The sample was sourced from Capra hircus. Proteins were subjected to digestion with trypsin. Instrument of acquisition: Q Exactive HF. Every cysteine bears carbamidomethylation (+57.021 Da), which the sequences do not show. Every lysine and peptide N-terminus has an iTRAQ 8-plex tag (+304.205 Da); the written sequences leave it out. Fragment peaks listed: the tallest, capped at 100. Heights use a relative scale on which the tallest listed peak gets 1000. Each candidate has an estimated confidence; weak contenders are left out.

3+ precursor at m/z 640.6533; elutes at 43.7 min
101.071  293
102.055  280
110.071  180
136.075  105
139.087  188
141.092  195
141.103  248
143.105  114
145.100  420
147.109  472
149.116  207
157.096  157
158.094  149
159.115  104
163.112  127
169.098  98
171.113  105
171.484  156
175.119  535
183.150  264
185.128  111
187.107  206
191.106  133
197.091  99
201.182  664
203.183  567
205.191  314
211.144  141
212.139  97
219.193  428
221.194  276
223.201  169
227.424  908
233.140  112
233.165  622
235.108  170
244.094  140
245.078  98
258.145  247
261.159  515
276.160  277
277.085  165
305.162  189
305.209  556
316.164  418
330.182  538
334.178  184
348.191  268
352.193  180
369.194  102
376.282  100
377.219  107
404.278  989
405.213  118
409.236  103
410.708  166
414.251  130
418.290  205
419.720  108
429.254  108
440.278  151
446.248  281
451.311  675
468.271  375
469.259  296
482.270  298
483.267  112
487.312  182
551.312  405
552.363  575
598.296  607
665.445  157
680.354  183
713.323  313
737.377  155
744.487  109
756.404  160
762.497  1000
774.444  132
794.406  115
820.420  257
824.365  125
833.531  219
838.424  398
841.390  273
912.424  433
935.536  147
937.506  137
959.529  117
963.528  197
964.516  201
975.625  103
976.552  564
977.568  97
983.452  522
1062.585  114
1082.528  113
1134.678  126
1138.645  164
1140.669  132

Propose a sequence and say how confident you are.
  VM(ox)EGTVAAQDEFFR | 99%

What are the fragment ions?
mz,ion
101.071,immonium Q
102.055,immonium E
158.094,y1-17
175.119,y1
258.145,int. GTV
305.162,y2-17
376.282,a1
404.278,b1
469.259,y3
551.312,b2
598.296,y4
680.354,b3
713.323,y5
737.377,b4
820.420,b5-18
824.365,y6-17
838.424,b5
841.390,y6
912.424,y7
937.506,b6
983.452,y8
1082.528,y9

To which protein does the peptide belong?
Tyrosine-protein kinase (CSK, A0A452FQZ5), residues 172 to 185.